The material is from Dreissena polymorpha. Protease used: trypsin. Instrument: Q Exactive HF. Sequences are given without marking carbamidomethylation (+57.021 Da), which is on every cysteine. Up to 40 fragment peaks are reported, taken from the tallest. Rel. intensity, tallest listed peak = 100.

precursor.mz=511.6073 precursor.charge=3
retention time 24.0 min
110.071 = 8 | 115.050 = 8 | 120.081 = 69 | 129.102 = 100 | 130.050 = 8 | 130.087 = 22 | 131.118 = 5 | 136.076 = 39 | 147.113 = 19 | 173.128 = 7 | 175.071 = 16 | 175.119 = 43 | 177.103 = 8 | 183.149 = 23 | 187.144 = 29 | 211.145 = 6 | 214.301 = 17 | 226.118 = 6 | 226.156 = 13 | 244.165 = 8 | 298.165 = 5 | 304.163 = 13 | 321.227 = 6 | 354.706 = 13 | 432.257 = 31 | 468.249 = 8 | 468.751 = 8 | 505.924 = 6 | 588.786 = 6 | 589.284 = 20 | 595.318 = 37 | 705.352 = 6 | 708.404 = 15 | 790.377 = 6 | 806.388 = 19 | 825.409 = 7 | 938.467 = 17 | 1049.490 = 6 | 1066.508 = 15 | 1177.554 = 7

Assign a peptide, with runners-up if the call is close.
KPLQQDDLYKER
Confidence in the match: firm
Next best: none

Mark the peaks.
| m/z | ion |
|---|---|
| 175.119 | y1 |
| 304.163 | y2 |
| 432.257 | y3 |
| 595.318 | y4 |
| 298.165 | y4^2 |
| 708.404 | y5 |
| 354.706 | y5^2 |
| 938.467 | y7 |
| 1066.508 | y8 |
| 226.156 | b2 |
| 825.409 | b7 |
| 1049.490 | y8-NH3 |
| 1177.554 | y9-NH3 |
| 588.786 | y9-H2O^2 |
| 589.284 | y9-NH3^2 |
| 321.227 | b3-H2O |
| 505.924 | precursor-NH3^3 |
| 183.149 | internal-PL-CO |
| 211.145 | internal-PL |
| 136.076 | Imm-Y |

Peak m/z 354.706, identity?
The annotation at m/z 354.706 is y5^2, which stands for the last 5 residues (LYKER), charge 2+.

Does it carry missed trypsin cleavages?
Cleavage did not occur after K10; the total is 1.